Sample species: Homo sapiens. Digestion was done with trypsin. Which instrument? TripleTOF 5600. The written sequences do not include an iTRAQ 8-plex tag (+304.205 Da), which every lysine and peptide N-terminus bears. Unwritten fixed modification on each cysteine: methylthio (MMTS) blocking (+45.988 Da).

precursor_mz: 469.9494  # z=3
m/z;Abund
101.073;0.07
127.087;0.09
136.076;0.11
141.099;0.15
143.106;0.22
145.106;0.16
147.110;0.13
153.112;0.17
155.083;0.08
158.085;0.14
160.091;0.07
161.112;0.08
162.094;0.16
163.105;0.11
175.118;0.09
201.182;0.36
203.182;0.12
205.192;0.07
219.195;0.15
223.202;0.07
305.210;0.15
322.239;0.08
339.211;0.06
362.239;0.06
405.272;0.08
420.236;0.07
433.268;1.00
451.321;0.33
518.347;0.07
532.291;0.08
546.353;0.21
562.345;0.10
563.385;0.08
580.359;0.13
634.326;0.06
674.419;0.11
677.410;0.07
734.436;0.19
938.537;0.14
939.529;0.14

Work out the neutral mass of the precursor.
1406.826 Da, obtained as 3 × (m/z − 1.00728).

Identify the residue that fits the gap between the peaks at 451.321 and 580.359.
The gap is 129.038, which matches glutamate (E), residue mass 129.043.

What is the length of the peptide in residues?
7 residues in total.

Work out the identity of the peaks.
451.32  y1+ +K
580.36  y2+ +E
677.41  y3+ +P
339.21  y3++
734.44  y4+ +G
433.27  b1+ +Q
546.35  b2+ +L
674.42  b3+ +Q
562.35  y2-H2O+
939.53  b6-H2O+
405.27  a1+
127.09  internal-GP-CO
155.08  internal-GP
305.21  tag ion

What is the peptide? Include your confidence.
1) QLQGPEK | almost certain

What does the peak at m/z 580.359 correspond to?
The ion y2+ gives the peak at m/z 580.359; it corresponds to the last 2 residues (EK), charge 1+.

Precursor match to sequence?
Taking 469.9520 as the calculated m/z, the error equals -5.6 ppm.

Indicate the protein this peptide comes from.
Perilipin-3 (PLIN3, O60664), residues 308 to 314.

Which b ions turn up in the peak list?
b1, b2 and b3.